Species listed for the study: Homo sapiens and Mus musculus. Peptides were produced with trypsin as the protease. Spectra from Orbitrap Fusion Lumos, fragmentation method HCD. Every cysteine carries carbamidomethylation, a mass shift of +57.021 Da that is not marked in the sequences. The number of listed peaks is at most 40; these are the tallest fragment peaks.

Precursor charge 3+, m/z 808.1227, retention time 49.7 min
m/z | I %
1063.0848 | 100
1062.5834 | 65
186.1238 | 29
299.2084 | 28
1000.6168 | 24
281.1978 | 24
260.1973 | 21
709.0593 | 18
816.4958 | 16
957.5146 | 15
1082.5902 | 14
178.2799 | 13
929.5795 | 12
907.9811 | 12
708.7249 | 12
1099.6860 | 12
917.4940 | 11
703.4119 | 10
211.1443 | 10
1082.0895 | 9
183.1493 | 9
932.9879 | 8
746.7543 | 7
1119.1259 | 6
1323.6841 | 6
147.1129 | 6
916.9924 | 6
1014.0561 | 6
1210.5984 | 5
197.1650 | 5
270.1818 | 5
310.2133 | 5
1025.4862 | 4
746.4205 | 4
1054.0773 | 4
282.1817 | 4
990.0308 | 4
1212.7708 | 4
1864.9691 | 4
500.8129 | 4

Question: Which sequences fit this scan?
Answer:
- GKLPIVNEDDELVAIIARTDLK: 99%

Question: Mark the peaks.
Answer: y1 (147.1129), int(LP-28) (183.1493), b2 (186.1238), int(LP) (211.1443), y2 (260.1973), b3-18 (281.1978), b3-17 (282.1817), b3 (299.2084), int(PIV) (310.2133), y9^2 (500.8129), y6 (703.4119), y19^3 (708.7249), y19^3 isotope (709.0593), y20^3 (746.4205), y20^3 isotope (746.7543), y7 (816.4958), y16^2 (907.9811), y8 (929.5795), y17^2 (957.5146), y9 (1000.6168), y18^2 (1014.0561), y19-17^2 (1054.0773), y19^2 (1062.5834), y19^2 isotope (1063.0848), b20^2 (1082.0895), b20^2 isotope (1082.5902), y10 (1099.6860), y20^2 (1119.1259), b11 (1210.5984), y11 (1212.7708), b12 (1323.6841)